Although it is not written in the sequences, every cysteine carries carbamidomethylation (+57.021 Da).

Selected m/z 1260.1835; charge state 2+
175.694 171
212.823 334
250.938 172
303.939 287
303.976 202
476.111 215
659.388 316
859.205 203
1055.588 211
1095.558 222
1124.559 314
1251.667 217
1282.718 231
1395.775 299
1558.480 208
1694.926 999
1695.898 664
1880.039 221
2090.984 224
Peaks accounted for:
| m/z | ion |
|---|---|
| 659.388 | y6 |
| 1124.559 | b12 |
| 1251.667 | prec-17^2 |
| 1282.718 | y13 |
| 1395.775 | y14 |
| 1694.926 | y17 |
| 1880.039 | y19 |
Putative peptide: AVNQAGVGKPSDLAGPVVAETRPGTK (prob. 60%)

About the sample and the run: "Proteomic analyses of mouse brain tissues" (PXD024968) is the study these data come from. Sample source (organism): Mus musculus. Proteins were subjected to digestion with trypsin. The instrument in this experiment was Q Exactive HF; ions were fragmented by HCD.